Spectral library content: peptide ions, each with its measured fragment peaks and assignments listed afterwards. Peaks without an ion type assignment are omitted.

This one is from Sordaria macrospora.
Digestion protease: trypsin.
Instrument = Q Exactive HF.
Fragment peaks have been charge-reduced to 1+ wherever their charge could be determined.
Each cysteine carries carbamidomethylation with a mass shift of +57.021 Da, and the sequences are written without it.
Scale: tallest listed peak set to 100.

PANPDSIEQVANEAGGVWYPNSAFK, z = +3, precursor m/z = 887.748
186.088 [6] [int AN]
212.103 [5] [int NP]
226.083 [4] [int NE-H2O]
244.093 [8] [int NE]
283.142 [30] [b3]
294.181 [5] [y2]
315.130 [9] [int ANE]
452.252 [7] [y4]
495.221 [10] [b5]
582.254 [12] [b6]
645.337 [4] [y6-H2O]
663.348 [100] [y6]
670.303 [8] [int PDSIEQ]
677.326 [11] [b7-H2O]
695.337 [16] [b7]
824.377 [10] [b8]
826.411 [41] [y7]
935.422 [6] [b9-NH3]
952.438 [36] [b9]
1012.491 [61] [y8]
1034.488 [8] [b10-NH3]
1051.503 [29] [b10]
1104.529 [5] [b11-H2O]
1111.550 [7] [y9]
1122.540 [15] [b11]
1168.574 [13] [y10]
1225.601 [36] [y11]
1296.634 [17] [y12]
1365.631 [35] [b13]
1539.713 [5] [y14]
Assignment confidence: 90%